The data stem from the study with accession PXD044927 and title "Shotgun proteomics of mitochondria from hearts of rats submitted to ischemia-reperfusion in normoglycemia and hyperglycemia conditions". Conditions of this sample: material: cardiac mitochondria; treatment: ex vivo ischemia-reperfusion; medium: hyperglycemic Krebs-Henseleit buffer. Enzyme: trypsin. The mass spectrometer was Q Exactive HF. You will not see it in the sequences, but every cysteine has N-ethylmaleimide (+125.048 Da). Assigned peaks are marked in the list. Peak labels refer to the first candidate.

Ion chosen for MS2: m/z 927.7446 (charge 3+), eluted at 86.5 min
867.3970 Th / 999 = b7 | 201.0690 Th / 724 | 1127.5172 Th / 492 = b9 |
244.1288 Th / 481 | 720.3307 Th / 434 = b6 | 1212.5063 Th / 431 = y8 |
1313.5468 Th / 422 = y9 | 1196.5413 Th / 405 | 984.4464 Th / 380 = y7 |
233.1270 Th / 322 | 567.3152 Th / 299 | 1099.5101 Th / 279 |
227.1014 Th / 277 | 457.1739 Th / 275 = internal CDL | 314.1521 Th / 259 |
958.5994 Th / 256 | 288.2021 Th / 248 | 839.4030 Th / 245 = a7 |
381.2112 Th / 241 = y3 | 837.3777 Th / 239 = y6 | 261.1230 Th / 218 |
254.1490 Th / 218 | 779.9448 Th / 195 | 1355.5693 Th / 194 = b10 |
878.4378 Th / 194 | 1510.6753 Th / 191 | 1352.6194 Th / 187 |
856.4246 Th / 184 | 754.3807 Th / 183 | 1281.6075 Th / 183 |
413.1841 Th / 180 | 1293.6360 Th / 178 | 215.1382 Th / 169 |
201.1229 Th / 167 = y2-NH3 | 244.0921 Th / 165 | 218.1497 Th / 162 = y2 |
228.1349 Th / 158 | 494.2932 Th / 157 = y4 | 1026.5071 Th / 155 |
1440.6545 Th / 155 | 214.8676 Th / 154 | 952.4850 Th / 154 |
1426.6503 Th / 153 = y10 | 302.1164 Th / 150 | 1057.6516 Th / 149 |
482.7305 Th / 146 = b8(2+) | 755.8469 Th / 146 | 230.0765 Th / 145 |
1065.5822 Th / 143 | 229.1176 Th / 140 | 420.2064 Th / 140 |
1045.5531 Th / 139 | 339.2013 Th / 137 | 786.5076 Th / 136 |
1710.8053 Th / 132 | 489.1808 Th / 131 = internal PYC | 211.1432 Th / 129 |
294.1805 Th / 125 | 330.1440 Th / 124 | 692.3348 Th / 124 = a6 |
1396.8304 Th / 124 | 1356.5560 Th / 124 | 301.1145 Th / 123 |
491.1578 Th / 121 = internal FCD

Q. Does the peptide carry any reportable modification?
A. No.

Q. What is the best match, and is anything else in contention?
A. {"FTARDEFPYCLTCFCDLYAK": "90%"}

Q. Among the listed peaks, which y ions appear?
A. y2, y3, y4, y6, y7, y8, y9 and y10.

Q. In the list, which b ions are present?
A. b6, b7, b8, b9 and b10.